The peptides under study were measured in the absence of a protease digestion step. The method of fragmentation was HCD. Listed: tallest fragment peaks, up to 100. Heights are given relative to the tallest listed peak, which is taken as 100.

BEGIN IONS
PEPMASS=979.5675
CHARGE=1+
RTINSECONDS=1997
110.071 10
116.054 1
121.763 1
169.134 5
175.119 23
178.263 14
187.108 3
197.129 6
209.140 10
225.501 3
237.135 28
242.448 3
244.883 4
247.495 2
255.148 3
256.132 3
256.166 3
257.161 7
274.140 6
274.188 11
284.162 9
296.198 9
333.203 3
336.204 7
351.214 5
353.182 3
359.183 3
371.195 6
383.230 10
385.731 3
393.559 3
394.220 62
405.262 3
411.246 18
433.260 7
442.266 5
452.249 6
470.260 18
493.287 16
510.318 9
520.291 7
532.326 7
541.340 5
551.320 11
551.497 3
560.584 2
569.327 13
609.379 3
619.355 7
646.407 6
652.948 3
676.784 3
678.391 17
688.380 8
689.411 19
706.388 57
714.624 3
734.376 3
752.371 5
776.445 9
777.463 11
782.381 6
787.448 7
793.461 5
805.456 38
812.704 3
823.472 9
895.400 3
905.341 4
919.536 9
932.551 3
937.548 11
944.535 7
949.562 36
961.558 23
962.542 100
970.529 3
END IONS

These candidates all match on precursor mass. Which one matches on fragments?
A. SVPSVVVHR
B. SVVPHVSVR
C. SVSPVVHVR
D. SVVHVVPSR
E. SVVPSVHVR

It is C, SVSPVVHVR. Match counts for b and y ions: 11 for A, 9 for B, 13 for C, 4 for D and 11 for E.

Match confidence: 99%
Fragment ions: 962.542: precursor-NH3, 706.388: b7, 805.456: b8, 237.135: int(VH), 961.558: precursor-H2O, 175.119: y1, 689.411: y6-NH3, 411.246: y3, 470.260: b5, 678.391: a7, 493.287: y4-NH3, 569.327: b6, 777.463: a8, 274.188: y2, 551.320: b6-H2O, 110.071: imm(H), 209.140: int(VH-CO), 383.230: int(VSPV), 284.162: int(VSP), 510.318: y4, 776.445: y7-NH3, 296.198: int(PVV), 688.380: b7-H2O, 336.204: int(VVH), 787.448: b8-H2O, 532.326: int(PVVHV), 274.140: b3, 197.129: int(PV), 452.249: b5-H2O, 371.195: b4, 442.266: a5, 793.461: y7, 169.134: int(PV-CO), 353.182: b4-H2O, 609.379: y5, 187.108: b2